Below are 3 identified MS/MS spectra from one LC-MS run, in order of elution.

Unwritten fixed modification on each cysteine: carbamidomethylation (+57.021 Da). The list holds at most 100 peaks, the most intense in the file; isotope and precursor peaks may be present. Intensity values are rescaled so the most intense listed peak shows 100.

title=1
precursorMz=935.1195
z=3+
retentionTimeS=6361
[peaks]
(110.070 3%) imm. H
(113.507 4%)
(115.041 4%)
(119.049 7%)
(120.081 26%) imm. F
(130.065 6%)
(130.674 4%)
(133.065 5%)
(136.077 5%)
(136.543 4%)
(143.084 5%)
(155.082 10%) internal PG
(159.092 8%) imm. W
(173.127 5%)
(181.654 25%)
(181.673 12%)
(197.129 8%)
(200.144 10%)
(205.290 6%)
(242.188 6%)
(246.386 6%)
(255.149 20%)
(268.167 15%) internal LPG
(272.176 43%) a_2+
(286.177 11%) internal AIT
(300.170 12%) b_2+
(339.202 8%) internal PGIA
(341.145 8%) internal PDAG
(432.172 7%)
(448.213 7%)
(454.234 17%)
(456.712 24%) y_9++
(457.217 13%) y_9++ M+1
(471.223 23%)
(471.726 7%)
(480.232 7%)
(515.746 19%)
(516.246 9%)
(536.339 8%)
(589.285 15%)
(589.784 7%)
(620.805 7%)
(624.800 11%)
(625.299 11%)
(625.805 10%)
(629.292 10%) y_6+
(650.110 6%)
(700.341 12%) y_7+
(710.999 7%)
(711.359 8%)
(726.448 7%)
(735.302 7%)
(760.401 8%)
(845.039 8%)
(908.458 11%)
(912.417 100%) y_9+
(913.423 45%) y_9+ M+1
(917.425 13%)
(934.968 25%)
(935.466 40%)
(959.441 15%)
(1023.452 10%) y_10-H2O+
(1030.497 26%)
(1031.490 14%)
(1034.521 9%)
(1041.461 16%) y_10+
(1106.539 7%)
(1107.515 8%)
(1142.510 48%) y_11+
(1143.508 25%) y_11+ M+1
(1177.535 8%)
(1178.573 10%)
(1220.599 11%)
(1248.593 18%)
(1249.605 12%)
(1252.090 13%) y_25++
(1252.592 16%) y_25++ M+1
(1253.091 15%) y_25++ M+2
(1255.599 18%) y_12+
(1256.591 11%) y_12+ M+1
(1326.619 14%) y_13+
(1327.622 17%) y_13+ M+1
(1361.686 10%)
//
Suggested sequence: WLPGIADGSLTM(ox)AFAITEPDAGSNSHK isolated at M+1 (prob. 85%)
Monoisotopic mass: 2801.3330 Da
Share of listed intensity explained: 48%
Observed mass: 2802.337 Da (M+1 peak)

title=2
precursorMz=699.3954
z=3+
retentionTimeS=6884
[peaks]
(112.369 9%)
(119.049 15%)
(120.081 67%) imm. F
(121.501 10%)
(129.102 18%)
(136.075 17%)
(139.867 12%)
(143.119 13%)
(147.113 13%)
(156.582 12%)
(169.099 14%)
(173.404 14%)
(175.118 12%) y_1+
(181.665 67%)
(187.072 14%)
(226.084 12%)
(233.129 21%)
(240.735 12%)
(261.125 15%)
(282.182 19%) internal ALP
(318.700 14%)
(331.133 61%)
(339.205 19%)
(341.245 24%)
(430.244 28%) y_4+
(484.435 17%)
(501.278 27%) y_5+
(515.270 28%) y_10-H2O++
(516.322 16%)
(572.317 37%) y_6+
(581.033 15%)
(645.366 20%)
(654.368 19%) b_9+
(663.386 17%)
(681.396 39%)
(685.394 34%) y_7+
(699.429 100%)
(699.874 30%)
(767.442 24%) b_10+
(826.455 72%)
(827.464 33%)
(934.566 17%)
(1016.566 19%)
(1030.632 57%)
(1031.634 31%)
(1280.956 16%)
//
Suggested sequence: AALAGAGAALPALFSQLAAGPTR isolated at M+1 (prob. 90%)
Monoisotopic mass: 2094.1586 Da
Share of listed intensity explained: 25%
Observed mass: 2095.164 Da (M+1 peak)

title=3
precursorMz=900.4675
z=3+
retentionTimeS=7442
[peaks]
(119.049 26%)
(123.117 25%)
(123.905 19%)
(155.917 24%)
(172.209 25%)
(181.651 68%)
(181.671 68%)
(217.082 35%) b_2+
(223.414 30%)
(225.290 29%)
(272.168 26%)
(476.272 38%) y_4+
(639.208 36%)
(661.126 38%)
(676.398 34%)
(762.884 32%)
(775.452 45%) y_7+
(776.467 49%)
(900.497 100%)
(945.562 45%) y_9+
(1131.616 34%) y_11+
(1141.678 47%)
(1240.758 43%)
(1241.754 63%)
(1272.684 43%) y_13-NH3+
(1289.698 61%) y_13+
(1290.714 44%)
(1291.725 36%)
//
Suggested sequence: TDVYDLESALTSLGTGEAVVTVLSEK isolated at M+2 (prob. 90%)
Monoisotopic mass: 2696.3644 Da
Share of listed intensity explained: 26%
Observed mass: 2698.381 Da (M+2 peak)

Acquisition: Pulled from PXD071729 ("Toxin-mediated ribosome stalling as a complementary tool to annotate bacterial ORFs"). The sample material stems from Mycobacterium tuberculosis H37Rv. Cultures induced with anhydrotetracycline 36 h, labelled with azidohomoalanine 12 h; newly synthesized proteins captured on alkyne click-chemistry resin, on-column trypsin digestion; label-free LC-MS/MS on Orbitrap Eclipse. The digest was prepared with trypsin. Spectrometer: Orbitrap Eclipse.